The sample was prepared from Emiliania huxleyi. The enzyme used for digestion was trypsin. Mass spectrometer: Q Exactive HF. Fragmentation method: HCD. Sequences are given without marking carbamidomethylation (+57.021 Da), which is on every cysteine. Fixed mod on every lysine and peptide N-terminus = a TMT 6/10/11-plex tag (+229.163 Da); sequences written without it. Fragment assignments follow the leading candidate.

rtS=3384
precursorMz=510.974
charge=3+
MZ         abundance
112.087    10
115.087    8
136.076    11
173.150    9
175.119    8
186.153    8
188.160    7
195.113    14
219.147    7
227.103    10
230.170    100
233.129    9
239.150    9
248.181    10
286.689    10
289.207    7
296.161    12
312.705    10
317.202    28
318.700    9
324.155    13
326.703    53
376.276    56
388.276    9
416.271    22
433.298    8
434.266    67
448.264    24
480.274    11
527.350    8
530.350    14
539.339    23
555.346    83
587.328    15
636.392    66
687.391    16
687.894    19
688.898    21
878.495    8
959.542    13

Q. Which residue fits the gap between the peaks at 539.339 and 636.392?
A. The step is 97.053; proline (P) has residue mass 97.053 and matches it.

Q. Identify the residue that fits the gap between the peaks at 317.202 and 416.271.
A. The step is 99.069; valine (V) has residue mass 99.068 and matches it.

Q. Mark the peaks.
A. y1 +K = 376.276, y2 +Y = 539.339, y3 +P = 636.392, y3^2 = 318.700, y6 +PPE = 959.542, y6^2 = 480.274, b1 +S = 317.202, b2 +V = 416.271, b3^2 +R = 286.689, b6^2 +PPE = 448.264, b3-17 = 555.346, b4-17^2 = 326.703, b6-17 = 878.495, a1 = 289.207, a2 = 388.276, internal-PP = 195.113, internal-PE = 227.103, internal-PPE = 324.155, Imm-R-17 = 112.087, Imm-Y = 136.076, intact tag = 230.170

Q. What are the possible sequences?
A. SVRPPEPYK
Estimated probability: 0.99

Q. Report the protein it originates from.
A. Large ribosomal subunit protein uL6c (rpl6, Q4G353), residues 152 to 160.

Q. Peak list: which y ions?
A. y1, y2, y3 and y6.